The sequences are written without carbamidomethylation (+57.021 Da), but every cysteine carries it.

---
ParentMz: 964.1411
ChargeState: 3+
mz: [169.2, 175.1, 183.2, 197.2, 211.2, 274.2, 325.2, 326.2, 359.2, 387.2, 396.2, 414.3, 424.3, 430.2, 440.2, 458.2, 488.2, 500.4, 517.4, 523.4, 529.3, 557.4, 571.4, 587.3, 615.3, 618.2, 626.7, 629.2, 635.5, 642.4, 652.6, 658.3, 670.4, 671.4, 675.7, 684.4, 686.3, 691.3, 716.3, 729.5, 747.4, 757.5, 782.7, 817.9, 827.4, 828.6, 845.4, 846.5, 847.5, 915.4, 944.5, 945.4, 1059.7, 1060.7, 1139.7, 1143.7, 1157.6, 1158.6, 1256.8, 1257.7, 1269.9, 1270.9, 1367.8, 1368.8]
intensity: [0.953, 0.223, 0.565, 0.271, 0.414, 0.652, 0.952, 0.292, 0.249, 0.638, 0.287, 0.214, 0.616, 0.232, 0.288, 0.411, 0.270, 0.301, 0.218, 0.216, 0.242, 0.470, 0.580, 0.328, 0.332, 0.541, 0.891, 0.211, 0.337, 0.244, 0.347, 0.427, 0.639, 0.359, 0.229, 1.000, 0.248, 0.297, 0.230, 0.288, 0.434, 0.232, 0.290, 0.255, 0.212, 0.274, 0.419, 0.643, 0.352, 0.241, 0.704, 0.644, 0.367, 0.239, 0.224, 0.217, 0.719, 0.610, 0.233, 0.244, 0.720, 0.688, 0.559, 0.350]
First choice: LSDALAVEDDQVAPVPLNVVETSSS[Phospho]VR
Chance of being right: 60%
Other candidates: LSDALAVEDDQVAPVPLNVVETSS[Phospho]SVR (confidence 25%); LSDALAVEDDQVAPVPLNVVETS[Phospho]SSVR (confidence 10%)
From protein: Kinectin (KTN1, Q86UP2); Location: 86-112; Observed mass: 2889.401 Da
Fragment matches, taking the likeliest candidate: 175.1 [y1], 183.2 [b2-H2O], 274.2 [y2], 387.2 [b4], 430.2 [y4-H3PO4], 500.4 [b5], 517.4 [y5-H3PO4], 571.4 [b6], 615.3 [y5], 642.4 [a7], 670.4 [b7], 671.4 [b7 M+1], 684.4 [y12++], 716.3 [y6], 747.4 [y7-H3PO4], 782.7 [y14++], 817.9 [y15++], 827.4 [y7-H2O], 845.4 [y7], 846.5 [y8-H3PO4], 847.5 [y8-H3PO4 M+1], 944.5 [y8], 1059.7 [y10-H3PO4], 1060.7 [y10-H3PO4 M+1], 1157.6 [y10 or b11], 1256.8 [b12], 1367.8 [y12], 1368.8 [y12 M+1]

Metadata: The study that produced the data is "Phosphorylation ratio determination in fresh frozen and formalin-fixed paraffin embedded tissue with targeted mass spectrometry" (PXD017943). The sample originates from Homo sapiens. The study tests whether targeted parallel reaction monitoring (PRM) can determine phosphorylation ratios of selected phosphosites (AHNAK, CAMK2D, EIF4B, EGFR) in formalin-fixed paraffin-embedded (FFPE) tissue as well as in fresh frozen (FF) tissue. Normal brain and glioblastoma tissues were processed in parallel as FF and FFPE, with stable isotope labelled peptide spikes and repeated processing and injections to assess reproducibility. Conditions of this sample: material: fresh frozen brain tissue; clinical group: glioblastoma multiforme. These spectra were measured on Orbitrap Fusion Lumos. Fragment tolerance: 0.5 m/z.